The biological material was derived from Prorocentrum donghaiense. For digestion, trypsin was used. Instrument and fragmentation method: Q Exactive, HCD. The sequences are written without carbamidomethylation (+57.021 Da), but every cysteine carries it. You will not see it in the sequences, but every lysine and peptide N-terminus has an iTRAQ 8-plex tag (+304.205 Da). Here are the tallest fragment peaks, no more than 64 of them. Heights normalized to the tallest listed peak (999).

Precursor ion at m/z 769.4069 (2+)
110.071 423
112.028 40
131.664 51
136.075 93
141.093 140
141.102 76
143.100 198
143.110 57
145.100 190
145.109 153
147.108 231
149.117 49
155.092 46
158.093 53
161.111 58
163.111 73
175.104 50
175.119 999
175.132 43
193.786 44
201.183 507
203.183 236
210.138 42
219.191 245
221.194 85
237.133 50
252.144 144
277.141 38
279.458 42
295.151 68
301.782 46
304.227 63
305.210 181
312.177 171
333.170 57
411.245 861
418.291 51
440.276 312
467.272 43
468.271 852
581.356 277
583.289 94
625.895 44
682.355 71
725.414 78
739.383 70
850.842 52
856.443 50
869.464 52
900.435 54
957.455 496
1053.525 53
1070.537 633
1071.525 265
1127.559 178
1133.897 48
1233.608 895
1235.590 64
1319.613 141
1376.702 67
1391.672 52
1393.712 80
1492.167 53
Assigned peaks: y1 175.12, y2 312.18, y3 411.25, y5 583.29, y6 682.36, y8 900.44, y9 957.46, y10 1070.54, b1 468.27, b2 581.36, b4 725.41, b5 856.44, b8 1127.56, y1-NH3 158.09, y2-NH3 295.15, y6-NH3++ 333.17, y10-NH3 1053.53, a1 440.28, internal VH 237.13, immonium H 110.07, immonium Y 136.08, intact tag 305.21
Ranking:
1. YIGSMVGDVHR, probability 99%
Mods: only the fixed ones
Chemical formula: C60[13C]7H108N19[15N]O19S
Calculated monoisotopic mass: 1536.8026 Da
Mass error: -2.1 ppm
Share of listed intensity explained: 55%
Cleavages seen: 9 of 10
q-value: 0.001
Observed mass: 1536.799 Da
Residues the ladder does not order: G7-D8